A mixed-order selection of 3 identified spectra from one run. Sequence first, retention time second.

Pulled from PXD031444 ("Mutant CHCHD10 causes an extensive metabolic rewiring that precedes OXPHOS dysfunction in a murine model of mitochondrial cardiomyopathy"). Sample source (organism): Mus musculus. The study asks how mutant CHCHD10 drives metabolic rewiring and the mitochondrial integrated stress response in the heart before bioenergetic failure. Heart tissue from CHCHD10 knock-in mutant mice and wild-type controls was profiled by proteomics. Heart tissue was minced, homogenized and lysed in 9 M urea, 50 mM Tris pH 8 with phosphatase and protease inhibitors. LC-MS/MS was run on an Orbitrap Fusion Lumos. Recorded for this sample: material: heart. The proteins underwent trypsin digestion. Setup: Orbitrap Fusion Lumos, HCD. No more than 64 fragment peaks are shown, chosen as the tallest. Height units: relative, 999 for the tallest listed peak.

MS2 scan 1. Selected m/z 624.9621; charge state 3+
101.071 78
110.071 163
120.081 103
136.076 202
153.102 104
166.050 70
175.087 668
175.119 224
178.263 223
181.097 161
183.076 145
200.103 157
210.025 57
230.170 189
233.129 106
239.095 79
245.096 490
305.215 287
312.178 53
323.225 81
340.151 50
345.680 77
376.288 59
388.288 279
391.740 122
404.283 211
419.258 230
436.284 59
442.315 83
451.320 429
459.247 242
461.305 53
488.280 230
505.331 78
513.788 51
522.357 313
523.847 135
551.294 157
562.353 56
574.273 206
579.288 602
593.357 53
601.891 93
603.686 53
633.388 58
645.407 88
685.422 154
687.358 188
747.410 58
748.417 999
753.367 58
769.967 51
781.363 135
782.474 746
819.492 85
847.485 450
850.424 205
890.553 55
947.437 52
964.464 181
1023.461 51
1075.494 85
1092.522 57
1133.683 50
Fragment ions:
mz,ion
175.12,y1
312.18,y2
459.25,y3
574.27,y4
687.36,y5
850.42,y6
964.46,y7
1092.52,y8
419.26,b1
579.29,b2
781.36,b3
1023.46,b5
947.44,y7-NH3
1075.49,y8-NH3
551.29,a2
753.37,a3
101.07,imm. Q
110.07,imm. H
120.08,imm. F
136.08,imm. Y
305.22,whole tag
Call: [TMTpro]-NC[Carbamidomethyl]W[Oxidation]QNYLDFHR
Confidence: fairly confident
Lower-ranked matches: n/a
Eluted at 52.4 min

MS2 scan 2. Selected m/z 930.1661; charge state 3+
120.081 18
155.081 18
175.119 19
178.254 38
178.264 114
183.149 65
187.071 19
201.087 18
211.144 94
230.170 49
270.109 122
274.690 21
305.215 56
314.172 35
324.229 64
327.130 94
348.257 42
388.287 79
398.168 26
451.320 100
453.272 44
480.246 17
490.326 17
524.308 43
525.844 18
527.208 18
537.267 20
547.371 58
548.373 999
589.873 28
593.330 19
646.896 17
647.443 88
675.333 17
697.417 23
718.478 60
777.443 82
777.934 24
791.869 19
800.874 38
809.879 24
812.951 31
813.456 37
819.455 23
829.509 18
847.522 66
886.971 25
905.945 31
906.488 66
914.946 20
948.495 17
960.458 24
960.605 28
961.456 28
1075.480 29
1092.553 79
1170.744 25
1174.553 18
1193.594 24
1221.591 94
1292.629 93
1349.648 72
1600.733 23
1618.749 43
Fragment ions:
mz,ion
451.32,y1
548.37,y2
274.69,y2 2+
647.44,y3
324.23,y3 2+
718.48,y4
847.52,y5
960.61,y6
1170.74,y8
777.44,b5
906.49,b6
1092.55,b8
1221.59,b9
1292.63,b10
1349.65,b11
675.33,b11 2+
1618.75,b14
809.88,b14 2+
914.95,b16 2+
829.51,y5-H2O
327.13,b4-H2O
1600.73,b14-H2O
800.87,b14-H2O 2+
905.95,b16-H2O 2+
1193.59,a9
155.08,internal-GP
183.15,internal-PL-CO
187.07,internal-GE
201.09,internal-EA
211.14,internal-PL
270.11,internal-PGD
314.17,internal-LEA
453.27,internal-PLLE
480.25,internal-PGDPL
524.31,internal-PLLEA
593.33,internal-PGDPLL
305.22,whole tag
Call: SGEAK[TMTpro]EGEEAGPGDPLLEAVPK[TMTpro]
Confidence: confident
Lower-ranked matches: n/a
Eluted at 60.5 min

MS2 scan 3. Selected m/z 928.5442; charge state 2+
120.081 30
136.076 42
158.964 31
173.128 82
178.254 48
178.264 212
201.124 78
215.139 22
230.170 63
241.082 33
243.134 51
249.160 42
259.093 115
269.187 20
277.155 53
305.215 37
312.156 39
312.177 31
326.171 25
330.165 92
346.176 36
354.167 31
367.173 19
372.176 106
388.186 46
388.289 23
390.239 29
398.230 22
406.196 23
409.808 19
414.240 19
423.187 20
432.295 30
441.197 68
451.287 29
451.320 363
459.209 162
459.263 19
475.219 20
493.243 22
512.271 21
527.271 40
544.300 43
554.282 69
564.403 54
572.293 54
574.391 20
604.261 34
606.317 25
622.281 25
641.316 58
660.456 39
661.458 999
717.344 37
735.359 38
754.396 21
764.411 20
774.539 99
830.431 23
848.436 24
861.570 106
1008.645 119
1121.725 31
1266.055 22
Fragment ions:
mz,ion
451.32,y1
564.40,y2
661.46,y3
774.54,y4
861.57,y5
1008.65,y6
1121.73,y7
201.12,b2
330.17,b3
459.21,b4
572.29,b5
735.36,b6
848.44,b7
312.16,b3-H2O
441.20,b4-H2O
554.28,b5-H2O
717.34,b6-H2O
830.43,b7-H2O
173.13,a2
544.30,a5
215.14,internal-LE-CO
241.08,internal-EE-H2O
243.13,internal-LE
249.16,internal-IY-CO
259.09,internal-EE
277.16,internal-IY
354.17,internal-LEE-H2O
372.18,internal-LEE
388.19,internal-EIY-H2O
390.24,internal-IYL
406.20,internal-EIY
120.08,imm. F
136.08,imm. Y
305.22,whole tag
Call: SLEEIYLFSLPIK[TMTpro]
Confidence: confident
Lower-ranked matches: n/a
Eluted at 109.0 min